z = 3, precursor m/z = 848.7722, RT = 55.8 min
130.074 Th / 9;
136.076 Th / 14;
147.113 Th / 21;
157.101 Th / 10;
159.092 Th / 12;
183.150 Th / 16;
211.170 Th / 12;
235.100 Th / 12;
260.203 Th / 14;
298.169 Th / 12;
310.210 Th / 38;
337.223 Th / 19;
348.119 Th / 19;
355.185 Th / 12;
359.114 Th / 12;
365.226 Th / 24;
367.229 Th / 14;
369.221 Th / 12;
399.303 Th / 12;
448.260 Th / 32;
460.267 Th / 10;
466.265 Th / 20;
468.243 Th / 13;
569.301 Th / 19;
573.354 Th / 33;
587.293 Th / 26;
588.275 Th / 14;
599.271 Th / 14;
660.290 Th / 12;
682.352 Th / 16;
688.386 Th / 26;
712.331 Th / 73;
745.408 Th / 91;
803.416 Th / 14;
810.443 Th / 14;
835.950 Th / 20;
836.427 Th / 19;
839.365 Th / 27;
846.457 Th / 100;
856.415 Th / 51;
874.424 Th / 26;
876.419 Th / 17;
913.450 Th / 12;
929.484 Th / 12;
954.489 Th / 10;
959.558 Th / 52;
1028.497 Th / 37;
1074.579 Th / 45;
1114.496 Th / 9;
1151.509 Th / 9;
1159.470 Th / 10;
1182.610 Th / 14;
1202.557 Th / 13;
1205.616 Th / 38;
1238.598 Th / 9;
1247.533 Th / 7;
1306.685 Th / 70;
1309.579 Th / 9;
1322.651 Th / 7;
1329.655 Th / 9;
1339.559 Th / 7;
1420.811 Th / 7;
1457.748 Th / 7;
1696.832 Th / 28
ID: LTLVC[Carbamidomethyl]ESAPGPITMDLTGDLEALK
Estimated probability: 90%
Modifications: carbamidomethylation on C5 | Elemental formula: C110H186N26O38S2 | Calculated mass: 2543.2863 Da | Error: +3.3 ppm | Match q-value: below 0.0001 | Taxon: Homo sapiens | Observed mass: 2543.295 Da
Assigned peaks:
147.113  y1
573.354  y5
688.386  y6
745.408  y7
846.457  y8
959.558  y9
1074.579  y10
1205.616  y11
835.950  y16^2+
874.424  b8
1028.497  b10
310.210  b3-H2O
569.301  b5-H2O
856.415  b8-H2O
466.265  int(PGPIT)

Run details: Organisms in this study: Homo sapiens and Trypanosoma cruzi cruzi. Digested with trypsin. Instrument = TripleTOF 6600.